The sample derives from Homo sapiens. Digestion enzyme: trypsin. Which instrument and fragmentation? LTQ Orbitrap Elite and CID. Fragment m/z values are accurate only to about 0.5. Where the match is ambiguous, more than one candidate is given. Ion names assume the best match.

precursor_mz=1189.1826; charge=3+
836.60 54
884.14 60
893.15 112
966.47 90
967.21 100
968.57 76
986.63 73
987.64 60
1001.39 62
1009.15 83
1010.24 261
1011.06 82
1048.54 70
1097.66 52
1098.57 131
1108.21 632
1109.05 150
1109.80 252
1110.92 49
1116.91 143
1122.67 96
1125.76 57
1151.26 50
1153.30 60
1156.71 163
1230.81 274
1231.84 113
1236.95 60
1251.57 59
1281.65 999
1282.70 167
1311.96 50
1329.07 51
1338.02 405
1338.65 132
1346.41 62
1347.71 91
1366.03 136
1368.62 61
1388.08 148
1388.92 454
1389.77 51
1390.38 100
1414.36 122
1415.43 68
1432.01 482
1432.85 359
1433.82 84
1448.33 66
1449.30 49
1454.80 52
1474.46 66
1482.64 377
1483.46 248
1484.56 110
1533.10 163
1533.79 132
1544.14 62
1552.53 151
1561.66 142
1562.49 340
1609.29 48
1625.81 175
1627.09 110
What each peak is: y9 1097.66; y11 +SY 1347.71; y15++ 893.15; y17++ +SF 1010.24; y19++ +PV 1108.21; y22++ +TMN[Deamidated] 1281.65; y23++ +L 1338.02; y24++ +T 1388.92; y25++ +S 1432.01; y26++ +T 1482.64; y27++ +T 1533.10; y28++ +G 1561.66; y30+++ +NE 1122.67; y16++ or y8-H2O 966.47
Leading candidate: VTNEGTTSTLTMN[Deamidated]PVSFGNEHSYLC[Carbamidomethyl]TATC[Carbamidomethyl]ESR
How sure: 50%
Close rivals: VTNEGTTSTLTMNPVSFGN[Deamidated]EHSYLC[Carbamidomethyl]TATC[Carbamidomethyl]ESR (confidence 40%)
The fragments leave the site open.
From protein: Vascular cell adhesion protein 1 (VCAM1, P19320)
Location: 71-102
Species: Homo sapiens
Observed mass: 3564.526 Da